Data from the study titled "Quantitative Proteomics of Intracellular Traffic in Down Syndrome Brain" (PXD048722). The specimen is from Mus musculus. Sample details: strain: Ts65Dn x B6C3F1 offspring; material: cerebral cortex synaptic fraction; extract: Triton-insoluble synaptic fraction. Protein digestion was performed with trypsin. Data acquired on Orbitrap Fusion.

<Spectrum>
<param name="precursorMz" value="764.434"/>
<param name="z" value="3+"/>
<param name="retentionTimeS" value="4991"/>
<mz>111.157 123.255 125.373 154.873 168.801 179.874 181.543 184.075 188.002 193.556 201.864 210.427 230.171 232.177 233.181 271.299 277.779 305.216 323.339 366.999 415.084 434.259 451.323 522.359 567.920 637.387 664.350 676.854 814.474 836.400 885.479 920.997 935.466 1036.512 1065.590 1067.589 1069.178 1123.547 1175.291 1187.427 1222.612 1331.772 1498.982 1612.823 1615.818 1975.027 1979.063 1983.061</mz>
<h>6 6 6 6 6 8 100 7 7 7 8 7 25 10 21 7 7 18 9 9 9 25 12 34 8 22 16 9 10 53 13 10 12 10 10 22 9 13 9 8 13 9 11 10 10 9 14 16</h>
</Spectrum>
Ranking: {"[TMTpro]-ETEGDVTSVK[TMTpro]DAK[TMTpro]": "confident"}
Modified residues: a TMTpro tag on the N-terminus, a TMTpro tag on K10 and a TMTpro tag on K13
Formula: C80[13C]21H170N18[15N]6O34
Calculated mass: 2290.2838 Da
Bond coverage: 10 of 12
Measured neutral mass: 2290.280 Da
Order taken from the database: T2-E3, G4-D5
Fragment annotation: 305.216 [intact tag], 434.259 [b1], 451.323 [y1], 522.359 [y2], 637.387 [y3], 664.350 [b3], 836.400 [b5], 885.479 [b11 2+], 920.997 [b12 2+], 935.466 [b6], 1036.512 [b7], 1123.547 [b8], 1222.612 [b9]